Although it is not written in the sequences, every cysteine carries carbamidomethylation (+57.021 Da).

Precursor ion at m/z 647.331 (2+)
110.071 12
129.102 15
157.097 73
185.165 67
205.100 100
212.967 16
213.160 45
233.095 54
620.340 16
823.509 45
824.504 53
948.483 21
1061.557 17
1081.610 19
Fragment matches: 620.34 (y6), 948.48 (y9 +DNV), 1061.56 (y10 +I), 233.10 (b2 +TM), 129.10 (y1-H2O), 205.10 (a2)
Ranking:
  TMIDNVAMSLAK, 0.90
Chemical formula: C54H96N14O18S2 | Calculated monoisotopic mass: 1292.6468 Da | Matched intensity: 40% | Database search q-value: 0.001 | Order not fixed by the main ion series: T1-M2, D4-V6, A7-K12

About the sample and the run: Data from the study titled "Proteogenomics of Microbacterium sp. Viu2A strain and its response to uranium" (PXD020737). Sample origin: Microbacterium sp. Experimental condition: strain: Viu2A. The digest was prepared with trypsin. The data come from Q Exactive HF.